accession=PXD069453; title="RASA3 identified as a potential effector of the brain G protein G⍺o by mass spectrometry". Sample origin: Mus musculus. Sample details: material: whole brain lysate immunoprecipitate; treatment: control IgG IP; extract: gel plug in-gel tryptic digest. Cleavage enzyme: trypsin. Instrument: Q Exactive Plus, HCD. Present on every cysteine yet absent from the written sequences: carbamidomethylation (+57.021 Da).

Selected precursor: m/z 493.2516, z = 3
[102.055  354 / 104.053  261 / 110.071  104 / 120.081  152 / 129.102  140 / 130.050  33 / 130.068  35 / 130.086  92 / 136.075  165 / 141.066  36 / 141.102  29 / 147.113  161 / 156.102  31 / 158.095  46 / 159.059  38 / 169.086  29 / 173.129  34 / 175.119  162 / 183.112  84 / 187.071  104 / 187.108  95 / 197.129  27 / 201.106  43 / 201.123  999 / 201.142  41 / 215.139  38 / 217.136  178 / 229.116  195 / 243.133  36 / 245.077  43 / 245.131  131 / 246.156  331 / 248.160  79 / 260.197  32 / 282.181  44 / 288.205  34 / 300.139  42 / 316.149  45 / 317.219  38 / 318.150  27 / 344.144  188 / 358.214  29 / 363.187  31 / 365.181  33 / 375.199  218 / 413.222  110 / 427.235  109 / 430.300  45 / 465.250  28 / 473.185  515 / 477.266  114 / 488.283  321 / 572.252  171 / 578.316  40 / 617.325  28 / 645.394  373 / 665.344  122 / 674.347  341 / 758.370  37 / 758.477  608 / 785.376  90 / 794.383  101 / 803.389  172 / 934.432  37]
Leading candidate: MLLSVMEGELEAR (0.99)
Chemical formula: C62H108N16O21S2 | Error: +0.9 ppm | Bond coverage: 10 of 12 | Order not fixed by the main ion series: M1-L2, S4-V5
Peak assignments:
imm(E)	102.055
imm(M)	104.053
y1	175.119
a2	217.136
b2	245.131
y2	246.156
internal-SVM-H2O	300.139
internal-SVM	318.150
b3	358.214
y3	375.199
b4-H2O	427.235
y4	488.283
y5	617.325
y12-NH3++	665.344
y6	674.347
y7-H2O	785.376
y7	803.389
y8	934.432